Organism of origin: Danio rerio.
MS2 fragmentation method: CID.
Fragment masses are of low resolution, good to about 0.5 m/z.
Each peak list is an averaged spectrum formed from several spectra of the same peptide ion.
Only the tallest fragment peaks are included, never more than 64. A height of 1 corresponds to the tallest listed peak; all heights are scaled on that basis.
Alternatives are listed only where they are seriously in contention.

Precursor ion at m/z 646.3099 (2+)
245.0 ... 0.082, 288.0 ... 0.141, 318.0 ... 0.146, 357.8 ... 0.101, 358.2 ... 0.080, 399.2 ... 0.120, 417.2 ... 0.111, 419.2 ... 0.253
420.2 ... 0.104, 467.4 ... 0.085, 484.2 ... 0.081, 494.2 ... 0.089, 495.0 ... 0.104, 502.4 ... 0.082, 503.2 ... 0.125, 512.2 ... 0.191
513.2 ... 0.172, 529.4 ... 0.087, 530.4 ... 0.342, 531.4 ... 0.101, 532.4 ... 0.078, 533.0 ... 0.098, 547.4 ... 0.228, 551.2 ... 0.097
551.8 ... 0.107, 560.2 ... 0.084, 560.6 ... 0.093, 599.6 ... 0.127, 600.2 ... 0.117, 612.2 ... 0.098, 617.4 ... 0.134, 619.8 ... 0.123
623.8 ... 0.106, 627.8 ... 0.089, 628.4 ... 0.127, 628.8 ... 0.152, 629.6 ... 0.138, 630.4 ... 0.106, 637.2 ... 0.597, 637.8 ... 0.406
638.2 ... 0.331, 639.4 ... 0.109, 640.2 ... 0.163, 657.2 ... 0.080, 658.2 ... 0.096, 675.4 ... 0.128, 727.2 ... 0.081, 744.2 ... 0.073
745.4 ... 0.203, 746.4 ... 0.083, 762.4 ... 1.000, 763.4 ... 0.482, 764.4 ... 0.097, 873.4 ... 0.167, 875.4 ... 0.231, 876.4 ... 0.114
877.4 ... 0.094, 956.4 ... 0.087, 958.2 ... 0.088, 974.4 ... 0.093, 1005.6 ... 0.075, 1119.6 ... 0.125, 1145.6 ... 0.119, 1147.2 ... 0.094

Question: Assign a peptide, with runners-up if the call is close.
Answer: {"TADEISQQTGNK": "99%"}

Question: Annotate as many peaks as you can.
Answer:
- b3, 288.0
- b4-H2O, 399.2
- b4, 417.2
- y4, 419.2
- b5-H2O, 512.2
- y5-H2O, 529.4
- b5, 530.4
- b5 13C, 531.4
- y5, 547.4
- y10 2+, 560.6
- b6, 617.4
- parent-H2O 2+, 637.2
- y6, 675.4
- y7-H2O, 744.2
- b7, 745.4
- b7 13C, 746.4
- y7, 762.4
- y7 13C, 763.4
- b8, 873.4
- y8, 875.4
- y8 13C, 876.4
- b9-H2O, 956.4
- b9, 974.4
- y10, 1119.6
- b11, 1145.6

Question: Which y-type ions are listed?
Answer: y4, y5, y6, y7, y8 and y10.

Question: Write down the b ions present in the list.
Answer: b3, b4, b5, b6, b7, b8, b9 and b11.

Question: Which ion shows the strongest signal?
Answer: The peak at m/z 762.4 is y7: the last 7 residues (SQQTGNK), charge 1+.

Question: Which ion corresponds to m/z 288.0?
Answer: It is b3 at m/z 288.0: the first 3 residues (TAD), charge 1+.